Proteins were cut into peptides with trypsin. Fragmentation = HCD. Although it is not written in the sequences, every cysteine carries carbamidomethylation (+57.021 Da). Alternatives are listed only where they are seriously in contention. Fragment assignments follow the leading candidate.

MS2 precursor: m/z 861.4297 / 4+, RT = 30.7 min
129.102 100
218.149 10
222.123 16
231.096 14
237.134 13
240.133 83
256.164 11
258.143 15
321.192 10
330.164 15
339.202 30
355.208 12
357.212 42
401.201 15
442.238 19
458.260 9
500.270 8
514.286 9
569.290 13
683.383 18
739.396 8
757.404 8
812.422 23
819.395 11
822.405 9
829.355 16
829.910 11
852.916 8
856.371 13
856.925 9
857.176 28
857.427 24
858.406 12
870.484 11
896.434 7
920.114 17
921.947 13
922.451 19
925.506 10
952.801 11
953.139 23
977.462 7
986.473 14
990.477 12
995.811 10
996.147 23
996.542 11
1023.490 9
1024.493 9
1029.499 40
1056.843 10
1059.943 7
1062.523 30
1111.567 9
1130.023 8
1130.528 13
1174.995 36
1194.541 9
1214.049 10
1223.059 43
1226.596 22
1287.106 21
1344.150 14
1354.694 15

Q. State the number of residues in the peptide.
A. The peptide has 31 residues.

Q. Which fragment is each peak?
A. y2 +AK at 218.149 | y3 +H at 355.208 | y4 +S at 442.238 | y6 +LQ at 683.383 | y7 +E at 812.422 | y8 +L at 925.506 | y9 +A at 996.542 | y10 +D at 1111.567 | y11 +D at 1226.596 | y12 +K at 1354.694 | y16^2+ at 921.947 | y17^2+ +E at 986.473 | y20^2+ +GTE at 1130.023 | y21^2+ +E at 1194.541 | y22^2+ +G at 1223.059 | y23^2+ +K at 1287.106 | y23^3+ at 858.406 | y26^3+ +VAL at 952.801 | y27^3+ +E at 995.811 | y28^3+ +T at 1029.499 | y29^3+ +V at 1062.523 | b2 +EK at 258.143 | b3 +V at 357.212 | b4 +T at 458.260 | b7 +EVA at 757.404 | b8 +L at 870.484 | y1-18 at 129.102 | y17-18^2+ at 977.462 | y22-18^2+ at 1214.049 | b2-18 at 240.133 | b3-18 at 339.202 | b5-18 at 569.290 | b7-18 at 739.396 | precursor-18^4+ at 856.925 | precursor-17^4+ at 857.176 | int. TE at 231.096 | int. VTE at 330.164 | int. TEVA at 401.201 | precursor-17^4+ isotope at 857.427 | y16^2+ isotope at 922.451 | y26^3+ isotope at 953.139 | y27^3+ isotope at 996.147 | y20^2+ isotope at 1130.528

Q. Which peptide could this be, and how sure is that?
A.
1. EKVTEVALKGEGTEEAECKKDDALELQSHAK (99%)

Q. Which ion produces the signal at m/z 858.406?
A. The identity of the m/z 858.406 peak is y23^3+: the last 23 residues (KGEGTEEAECKKDDALELQSHAK), charge 3+.

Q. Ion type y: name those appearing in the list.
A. y2, y3, y4, y6, y7, y8, y9, y10, y11, y12, y16, y17, y20, y21, y22, y23, y26, y27, y28 and y29.

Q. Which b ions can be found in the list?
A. b2, b3, b4, b7 and b8.

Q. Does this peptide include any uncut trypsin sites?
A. Cleavage was missed after K2, K9, K19 and K20, for a total of 4.